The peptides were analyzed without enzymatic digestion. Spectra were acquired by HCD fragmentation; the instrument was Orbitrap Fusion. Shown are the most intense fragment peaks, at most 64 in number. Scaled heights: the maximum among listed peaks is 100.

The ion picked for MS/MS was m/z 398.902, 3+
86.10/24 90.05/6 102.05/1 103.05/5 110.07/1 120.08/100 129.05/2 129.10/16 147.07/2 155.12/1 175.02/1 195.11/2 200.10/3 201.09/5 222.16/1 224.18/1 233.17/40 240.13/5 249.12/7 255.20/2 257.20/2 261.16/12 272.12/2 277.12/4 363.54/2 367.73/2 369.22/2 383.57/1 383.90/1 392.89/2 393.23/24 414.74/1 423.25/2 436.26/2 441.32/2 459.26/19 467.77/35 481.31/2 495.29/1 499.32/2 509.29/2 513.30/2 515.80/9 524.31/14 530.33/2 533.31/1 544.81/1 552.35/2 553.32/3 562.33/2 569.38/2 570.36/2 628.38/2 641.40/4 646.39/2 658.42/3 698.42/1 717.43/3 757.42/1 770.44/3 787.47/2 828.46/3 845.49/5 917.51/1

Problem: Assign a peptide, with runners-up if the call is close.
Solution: FIFEKKLAQA
Reliability: 99%

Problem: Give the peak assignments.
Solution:
Imm-L/I 86.10
y_1 90.05
Imm-E 102.05
Imm-F 120.08
y_2-H2O 200.10
y_2-NH3 201.09
a_2 233.17
int(FE-CO) 249.12
int(KK) 257.20
b_2 261.16
y_3-NH3 272.12
int(FE) 277.12
prec-H2O+++ 392.89
prec-NH3+++ 393.23
int(KKLA) 441.32
y_8-NH3++ 459.26
y_8++ 467.77
int(EKKL) 499.32
y_5-NH3 513.30
y_9-NH3++ 515.80
y_9++ 524.31
y_5 530.33
int(FEKK) 533.31
b_9-NH3++ 544.81
b_9++ 553.32
y_6-NH3 641.40
y_6 658.42
y_7-NH3 770.44
y_7 787.47
y_8-NH3 917.51

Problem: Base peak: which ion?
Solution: At m/z 120.08: Imm-F, corresponding to the immonium ion of phenylalanine.

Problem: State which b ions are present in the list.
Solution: b2 and b9.

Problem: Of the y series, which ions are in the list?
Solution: y1, y5, y6, y7, y8 and y9.